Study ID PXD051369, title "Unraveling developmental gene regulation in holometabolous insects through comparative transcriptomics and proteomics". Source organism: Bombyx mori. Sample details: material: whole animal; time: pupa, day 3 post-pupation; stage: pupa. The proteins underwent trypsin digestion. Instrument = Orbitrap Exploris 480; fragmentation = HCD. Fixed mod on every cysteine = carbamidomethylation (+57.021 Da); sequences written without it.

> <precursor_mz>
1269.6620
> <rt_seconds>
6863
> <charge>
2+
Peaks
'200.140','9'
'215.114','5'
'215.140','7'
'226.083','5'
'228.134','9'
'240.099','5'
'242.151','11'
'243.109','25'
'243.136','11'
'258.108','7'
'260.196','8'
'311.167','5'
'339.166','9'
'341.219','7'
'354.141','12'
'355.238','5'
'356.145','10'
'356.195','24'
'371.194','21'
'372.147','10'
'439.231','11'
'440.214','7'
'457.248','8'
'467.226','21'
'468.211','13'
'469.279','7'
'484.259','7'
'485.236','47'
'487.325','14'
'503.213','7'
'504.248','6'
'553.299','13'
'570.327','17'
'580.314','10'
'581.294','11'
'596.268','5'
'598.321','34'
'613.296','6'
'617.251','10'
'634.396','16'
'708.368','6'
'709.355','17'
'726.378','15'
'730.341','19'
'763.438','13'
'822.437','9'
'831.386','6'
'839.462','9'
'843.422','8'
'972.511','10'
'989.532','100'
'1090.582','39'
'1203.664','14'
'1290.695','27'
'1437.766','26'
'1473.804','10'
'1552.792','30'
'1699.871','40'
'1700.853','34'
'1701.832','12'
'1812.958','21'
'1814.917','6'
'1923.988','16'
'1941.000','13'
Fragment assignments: y2 +LK at 260.196, y4 +NL at 487.325, y5 +F at 634.396, y6 +E at 763.438, y8 +PE at 989.532, y9 +T at 1090.582, y10 +L at 1203.664, y11 +S at 1290.695, y12 +F at 1437.766, y13 +D at 1552.792, y14 +F at 1699.871, y15 +L at 1812.958, y16 +Q at 1941.000, b2 +IE at 243.136, b3 +Q at 371.194, b4 +N at 485.236, b5 +I at 598.321, b6 +Q at 726.378, b7 +L at 839.462, y8-17 at 972.511, y16-17 at 1923.988, b4-18 at 467.226, b4-17 at 468.211, b5-18 at 580.314, b5-17 at 581.294, b6-18 at 708.368, b6-17 at 709.355, b7-17 at 822.437, a2 at 215.140, a5 at 570.327, internal-NI-28 at 200.140, internal-QN-28 at 215.114, internal-NI at 228.134, internal-EQ-18 at 240.099, internal-IQ at 242.151, internal-QN at 243.109, internal-EQ at 258.108, internal-NLL at 341.219, internal-IQL at 355.238, internal-PEE at 356.145, internal-QNI at 356.195, internal-NIQL at 469.279, internal-PEEF at 503.213, internal-QLFD at 504.248, internal-PEEFNL at 730.341
Proposed peptide: IEQNIQLFDFSLTPEEFNLLK
Confidence in the match: 0.99
Molecular formula: C118H180N26O36; Calculated mass: 2537.3054 Da; Precursor mass error: +1.6 ppm; Matched intensity: 81%